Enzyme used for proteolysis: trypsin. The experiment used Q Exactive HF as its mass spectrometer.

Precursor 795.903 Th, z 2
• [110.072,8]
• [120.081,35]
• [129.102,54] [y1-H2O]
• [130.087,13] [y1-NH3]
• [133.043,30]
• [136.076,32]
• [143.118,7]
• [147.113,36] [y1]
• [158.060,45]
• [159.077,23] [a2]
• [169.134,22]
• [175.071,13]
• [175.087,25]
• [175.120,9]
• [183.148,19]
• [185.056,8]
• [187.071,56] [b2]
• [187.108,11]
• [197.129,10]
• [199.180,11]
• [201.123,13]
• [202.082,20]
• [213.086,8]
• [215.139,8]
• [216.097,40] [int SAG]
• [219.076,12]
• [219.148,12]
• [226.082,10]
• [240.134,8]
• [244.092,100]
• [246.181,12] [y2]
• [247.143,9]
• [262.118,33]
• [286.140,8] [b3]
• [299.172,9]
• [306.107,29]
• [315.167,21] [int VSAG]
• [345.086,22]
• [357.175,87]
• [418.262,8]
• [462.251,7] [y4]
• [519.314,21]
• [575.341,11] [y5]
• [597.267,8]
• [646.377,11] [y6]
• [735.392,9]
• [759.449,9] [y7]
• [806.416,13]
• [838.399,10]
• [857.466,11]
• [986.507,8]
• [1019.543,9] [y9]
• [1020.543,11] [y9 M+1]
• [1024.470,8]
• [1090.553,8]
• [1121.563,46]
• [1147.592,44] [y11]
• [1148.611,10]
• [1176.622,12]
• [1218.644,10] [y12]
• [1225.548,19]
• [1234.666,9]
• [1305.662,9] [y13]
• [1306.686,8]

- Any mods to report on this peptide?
  The answer is no.

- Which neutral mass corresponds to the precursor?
  First m/z − 1.00728, then × 2: 1589.791 Da.

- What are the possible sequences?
  GEVSAGAMELALSEVK
Chance of being right: 99%

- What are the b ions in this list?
  b2 and b3.

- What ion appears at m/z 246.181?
  m/z 246.181, ion y2, the last 2 residues (VK), charge 1+.

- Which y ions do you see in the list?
  y1, y2, y4, y5, y6, y7, y9, y11, y12 and y13.

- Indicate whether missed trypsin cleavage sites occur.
  No missed sites.